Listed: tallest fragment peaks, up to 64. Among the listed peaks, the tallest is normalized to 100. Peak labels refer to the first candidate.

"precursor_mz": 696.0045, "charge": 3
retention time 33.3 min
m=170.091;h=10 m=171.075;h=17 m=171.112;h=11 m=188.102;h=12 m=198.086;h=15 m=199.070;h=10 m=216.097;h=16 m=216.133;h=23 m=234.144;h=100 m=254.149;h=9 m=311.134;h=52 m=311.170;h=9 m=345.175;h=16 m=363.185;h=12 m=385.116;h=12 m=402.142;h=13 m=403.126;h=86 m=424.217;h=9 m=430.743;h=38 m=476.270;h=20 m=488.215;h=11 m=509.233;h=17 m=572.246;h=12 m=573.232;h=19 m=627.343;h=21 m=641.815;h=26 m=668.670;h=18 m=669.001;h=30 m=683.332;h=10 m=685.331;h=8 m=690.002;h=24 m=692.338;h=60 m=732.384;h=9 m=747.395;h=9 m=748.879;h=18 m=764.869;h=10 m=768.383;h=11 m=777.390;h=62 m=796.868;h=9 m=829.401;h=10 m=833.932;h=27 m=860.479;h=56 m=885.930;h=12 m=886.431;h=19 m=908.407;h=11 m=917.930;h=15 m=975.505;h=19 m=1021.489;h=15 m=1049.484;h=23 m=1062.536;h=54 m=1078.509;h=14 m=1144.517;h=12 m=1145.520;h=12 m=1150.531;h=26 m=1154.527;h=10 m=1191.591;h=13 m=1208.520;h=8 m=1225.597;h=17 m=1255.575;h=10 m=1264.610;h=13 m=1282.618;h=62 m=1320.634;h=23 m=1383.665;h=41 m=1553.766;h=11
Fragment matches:
- 171.112: internal-LG
- 188.102: a2
- 198.086: b2-H2O
- 199.070: b2-NH3
- 216.097: b2
- 216.133: y2-H2O
- 234.144: y2
- 345.175: y3-H2O
- 363.185: y3
- 402.142: b4-H2O
- 403.126: b4-NH3
- 430.743: y7++
- 476.270: y4
- 572.246: b6-H2O
- 573.232: b6-NH3
- 641.815: y11++
- 683.332: y12-H2O++
- 685.331: b7-H2O
- 690.002: parent-H2O+++
- 692.338: y12++
- 747.395: y6
- 748.879: y13++
- 768.383: y14-H2O++
- 777.390: y14++
- 796.868: b15-H2O++
- 833.932: y15++
- 860.479: y7
- 917.930: b17-H2O++
- 975.505: y8
- 1062.536: y9
- 1208.520: b12-H2O
- 1225.597: y10
- 1264.610: y11-H2O
- 1282.618: y11
- 1383.665: y12
- 1553.766: y14
Best match: QSGM(ox)LGLTGYSDLRDIESK
Est. probability: 0.99
Modifications: oxidation on M4 | Theoretical neutral mass: 2085.0048 Da | Intensity explained: 68% | Cleavages seen: 14 of 18 | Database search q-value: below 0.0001

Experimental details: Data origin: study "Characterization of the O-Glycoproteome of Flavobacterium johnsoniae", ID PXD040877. Sample from Flavobacterium johnsoniae UW101. Sample details: strain: UW101; material: soluble fraction; extract: SDS-PAGE gel bands, trypsin digest. The digesting enzyme was trypsin. The mass spectrometer was Orbitrap Fusion Lumos.